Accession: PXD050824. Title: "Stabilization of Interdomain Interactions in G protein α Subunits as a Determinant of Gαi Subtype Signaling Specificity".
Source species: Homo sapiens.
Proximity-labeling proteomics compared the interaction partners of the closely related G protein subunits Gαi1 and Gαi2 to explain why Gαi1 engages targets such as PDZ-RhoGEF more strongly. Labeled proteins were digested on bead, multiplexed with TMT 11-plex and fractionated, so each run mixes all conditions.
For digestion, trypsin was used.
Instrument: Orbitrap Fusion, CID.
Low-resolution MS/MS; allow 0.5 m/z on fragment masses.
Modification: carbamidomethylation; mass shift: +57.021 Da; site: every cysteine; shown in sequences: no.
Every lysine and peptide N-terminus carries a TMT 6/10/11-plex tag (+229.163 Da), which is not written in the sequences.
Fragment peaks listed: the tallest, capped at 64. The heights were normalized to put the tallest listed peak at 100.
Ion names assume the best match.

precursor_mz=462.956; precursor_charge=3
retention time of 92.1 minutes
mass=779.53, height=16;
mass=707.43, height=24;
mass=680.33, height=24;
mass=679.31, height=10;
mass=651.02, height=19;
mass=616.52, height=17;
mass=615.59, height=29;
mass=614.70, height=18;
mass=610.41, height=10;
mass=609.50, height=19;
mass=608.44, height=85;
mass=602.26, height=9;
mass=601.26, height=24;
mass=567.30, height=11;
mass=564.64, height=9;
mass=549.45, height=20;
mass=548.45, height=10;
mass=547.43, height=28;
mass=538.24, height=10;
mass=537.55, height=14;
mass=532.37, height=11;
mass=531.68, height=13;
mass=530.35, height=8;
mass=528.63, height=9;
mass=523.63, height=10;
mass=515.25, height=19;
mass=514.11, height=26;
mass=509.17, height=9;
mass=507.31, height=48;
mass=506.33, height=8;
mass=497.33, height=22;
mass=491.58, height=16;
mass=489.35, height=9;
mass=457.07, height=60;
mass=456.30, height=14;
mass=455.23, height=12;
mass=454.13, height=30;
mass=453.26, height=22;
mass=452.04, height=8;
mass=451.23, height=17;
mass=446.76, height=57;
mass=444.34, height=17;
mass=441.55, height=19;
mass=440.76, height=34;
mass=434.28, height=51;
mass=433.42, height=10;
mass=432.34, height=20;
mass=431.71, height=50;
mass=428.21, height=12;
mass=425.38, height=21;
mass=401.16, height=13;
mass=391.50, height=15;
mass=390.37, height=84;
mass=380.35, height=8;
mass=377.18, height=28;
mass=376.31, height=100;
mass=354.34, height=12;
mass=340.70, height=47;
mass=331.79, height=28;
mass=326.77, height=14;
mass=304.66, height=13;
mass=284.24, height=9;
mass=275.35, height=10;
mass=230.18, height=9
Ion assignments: 284.24 (b3(2+)); 340.70 (b4(2+)); 354.34 (y4(2+)); 376.31 (y1); 377.18 (y1+i); 390.37 (b5(2+)); 440.76 (b6(2+)); 457.07 (precursor-18(3+)); 489.35 (y2-18); 506.33 (b7(2+)); 507.31 (y2); 567.30 (b3); 608.44 (y3); 609.50 (y3+i); 680.33 (b4); 707.43 (y4); 779.53 (b5)
Proposed peptides:
1) IHSLVTMK [0.99]
Mods: only the fixed ones
Calculated mass: 1385.8470 Da
Protein: Regulator of G-protein signaling 12 (RGS12, O14924)
Organism: Homo sapiens
Observed mass: 1385.846 Da
Residues the ladder does not order: I1-S3